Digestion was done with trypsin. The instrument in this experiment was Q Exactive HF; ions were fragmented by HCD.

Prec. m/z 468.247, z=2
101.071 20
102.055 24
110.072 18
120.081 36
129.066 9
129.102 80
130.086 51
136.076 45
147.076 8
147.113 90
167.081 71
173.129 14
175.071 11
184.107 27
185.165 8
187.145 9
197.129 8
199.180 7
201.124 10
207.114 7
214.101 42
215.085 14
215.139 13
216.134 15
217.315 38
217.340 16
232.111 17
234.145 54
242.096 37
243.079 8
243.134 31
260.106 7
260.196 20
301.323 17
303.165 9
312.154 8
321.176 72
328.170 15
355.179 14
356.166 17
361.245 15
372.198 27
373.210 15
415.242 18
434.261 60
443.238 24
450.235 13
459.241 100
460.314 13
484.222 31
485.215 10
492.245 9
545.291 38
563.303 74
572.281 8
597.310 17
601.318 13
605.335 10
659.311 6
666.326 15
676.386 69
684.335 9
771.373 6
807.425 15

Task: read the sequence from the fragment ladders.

The precursor's neutral mass is 934.479 Da, given m/z 468.247 and charge 2+.

y series, C-terminal residue first, counted from water plus a proton (19.018):
y1 147.113: +128.095 = K
y2 234.145: +87.032 = S
y3 321.176: +87.031 = S
y4 434.261: +113.085 = L/I
y5 563.303: +129.042 = E
y6 676.386: +113.083 = L/I
y7 807.425: +131.039 = M
Taking the last y ion from MH+ leaves 128.06 = Q

The match is the peptide QMIELSSK. Its calculated mass is 934.479 Da. The steps do not tell L from I, so the letters chosen there are not shown by the ladders.

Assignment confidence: firm, 99%
Peaks accounted for: 147.11 [y1]; 234.15 [y2]; 321.18 [y3]; 434.26 [y4]; 563.30 [y5]; 676.39 [y6]; 807.43 [y7]; 260.11 [b2]; 129.10 [y1-H2O]; 130.09 [y1-NH3]; 216.13 [y2-H2O]; 303.17 [y3-H2O]; 545.29 [y5-H2O]; 242.10 [b2-H2O]; 243.08 [b2-NH3]; 355.18 [b3-H2O]; 356.17 [b3-NH3]; 484.22 [b4-H2O]; 597.31 [b5-H2O]; 684.34 [b6-H2O]; 771.37 [b7-H2O]; 101.07 [a1]; 232.11 [a2]; 459.24 [precursor-H2O^2+]; 147.08 [int. SS-CO]; 173.13 [int. LS-CO]; 175.07 [int. SS]; 201.12 [int. LS]; 215.14 [int. IE-CO]; 243.13 [int. IE]; 102.06 [immonium E]